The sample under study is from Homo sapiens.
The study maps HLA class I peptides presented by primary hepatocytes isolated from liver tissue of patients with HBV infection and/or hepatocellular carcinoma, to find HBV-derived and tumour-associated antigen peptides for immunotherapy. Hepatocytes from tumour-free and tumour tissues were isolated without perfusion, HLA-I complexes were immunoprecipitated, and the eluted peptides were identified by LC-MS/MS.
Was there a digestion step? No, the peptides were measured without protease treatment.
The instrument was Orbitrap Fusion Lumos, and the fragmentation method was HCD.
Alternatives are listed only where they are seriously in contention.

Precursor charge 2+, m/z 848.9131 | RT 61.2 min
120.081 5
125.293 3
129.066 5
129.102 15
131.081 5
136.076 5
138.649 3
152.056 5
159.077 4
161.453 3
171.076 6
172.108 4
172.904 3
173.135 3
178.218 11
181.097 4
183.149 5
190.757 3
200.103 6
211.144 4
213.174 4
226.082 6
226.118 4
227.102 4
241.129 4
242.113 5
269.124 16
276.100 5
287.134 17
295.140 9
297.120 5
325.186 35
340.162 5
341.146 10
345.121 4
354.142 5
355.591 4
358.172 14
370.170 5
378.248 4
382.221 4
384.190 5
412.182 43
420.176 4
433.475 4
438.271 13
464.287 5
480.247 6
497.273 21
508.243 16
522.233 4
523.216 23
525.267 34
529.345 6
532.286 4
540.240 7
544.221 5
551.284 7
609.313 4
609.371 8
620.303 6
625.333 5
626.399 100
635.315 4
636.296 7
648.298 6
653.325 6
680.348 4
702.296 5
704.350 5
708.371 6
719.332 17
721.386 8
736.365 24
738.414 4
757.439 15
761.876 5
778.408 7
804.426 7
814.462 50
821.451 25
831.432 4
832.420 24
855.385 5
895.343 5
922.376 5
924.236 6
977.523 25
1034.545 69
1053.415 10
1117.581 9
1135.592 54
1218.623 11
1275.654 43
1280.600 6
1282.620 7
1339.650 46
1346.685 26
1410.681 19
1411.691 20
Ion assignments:
ion	m/z
y4	529.345
y5 +P	626.399
y6 +M	757.439
y7 +G	814.462
y8 +Y	977.523
y9 +G	1034.545
y10 +T	1135.592
y11 +M[+15.9949]	1282.620
y12 +G	1339.650
y13 +A	1410.681
b2 +AS	159.077
b3 +Q	287.134
b4 +A	358.172
y5-NH3	609.371
y10-H2O	1117.581
y11-CH4SO	1218.623
y12-CH4SO	1275.654
y13-CH4SO	1346.685
b3-H2O	269.124
b4-H2O	340.162
b4-NH3	341.146
b6-H2O	544.221
b10-H2O	922.376
b11-H2O	1053.415
a2	131.081
internal-AG	129.066
internal-QA-CO	172.108
internal-QA	200.103
internal-AGM[+15.9949]	276.100
internal-PRQ	382.221
imm(Y)	136.076
y13+i	1411.691
Top hit: ASQAGM[+15.9949]TGYGMPRQIL
Reliability: 99%
Chemical formula: C71H117N21O23S2
Calculated monoisotopic mass: 1695.8073 Da
Share of listed intensity explained: 52%
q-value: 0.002
Precursor neutral mass: 1695.812 Da
Stretches of unproven order: A1-S2, R13-L16